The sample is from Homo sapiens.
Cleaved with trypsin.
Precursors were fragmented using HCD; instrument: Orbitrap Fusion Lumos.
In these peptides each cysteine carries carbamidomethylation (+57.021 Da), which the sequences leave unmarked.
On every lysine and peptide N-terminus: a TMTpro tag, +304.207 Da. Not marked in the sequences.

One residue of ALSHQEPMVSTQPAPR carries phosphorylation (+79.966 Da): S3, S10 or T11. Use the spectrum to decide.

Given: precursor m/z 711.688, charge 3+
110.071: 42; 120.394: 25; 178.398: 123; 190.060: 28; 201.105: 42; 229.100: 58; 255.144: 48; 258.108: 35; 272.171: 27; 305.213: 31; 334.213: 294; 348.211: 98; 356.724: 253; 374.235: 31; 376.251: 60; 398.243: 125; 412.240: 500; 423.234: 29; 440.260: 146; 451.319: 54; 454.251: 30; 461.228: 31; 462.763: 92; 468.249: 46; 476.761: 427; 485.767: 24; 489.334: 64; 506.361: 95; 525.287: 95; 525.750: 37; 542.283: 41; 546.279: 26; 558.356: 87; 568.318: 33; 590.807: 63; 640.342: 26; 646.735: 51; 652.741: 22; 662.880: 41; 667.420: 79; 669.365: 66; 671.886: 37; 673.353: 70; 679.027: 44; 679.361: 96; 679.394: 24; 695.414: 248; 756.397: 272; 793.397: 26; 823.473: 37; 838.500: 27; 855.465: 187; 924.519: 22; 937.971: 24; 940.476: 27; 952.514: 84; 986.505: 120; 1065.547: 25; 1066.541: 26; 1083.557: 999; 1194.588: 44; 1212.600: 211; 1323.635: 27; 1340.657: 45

Agreement with y7 at 756.397, y10 at 1083.557 and y11 at 1212.600 is found for S3 but not for S10. There is a fit between y7 at 756.397, y10 at 1083.557 and y11 at 1212.600 and S3, and none between y7 at 756.397, y10 at 1083.557 and y11 at 1212.600 and T11. S3 carries the modification: ALS(ph)HQEPMVSTQPAPR.

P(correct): 99%
Labelled peaks: 1083.557 y10; 412.240 b5-H3PO4(2+); 476.761 b6-H3PO4(2+); 756.397 y7; 695.414 b4-H3PO4; 1212.600 y11; 855.465 y8; 440.260 y4; 986.505 y9; 348.211 b4-H3PO4(2+); 679.361 precursor-H3PO4(3+) M+1; 525.287 b7-H3PO4(2+); 558.356 b3-H3PO4; 952.514 b6-H3PO4; 669.365 y6; 489.334 b2; 590.807 b8-H3PO4(2+); 376.251 b1; 229.100 int(PM); 255.144 y2-NH3; 1340.657 y12; 679.027 precursor-H3PO4(3+); 1194.588 y11-H2O; 201.105 int(PM-CO); 110.071 imm(H); 542.283 y10(2+); 525.750 b6(2+); 823.473 b5-H3PO4; 258.108 int(QE); 568.318 y5; 461.228 b5(2+); 305.213 tag ion; 423.234 y4-NH3; 1323.635 y12-NH3; 272.171 y2; 793.397 b4; 640.342 b9-H3PO4(2+); 1066.541 y10-NH3; 1065.547 y10-H2O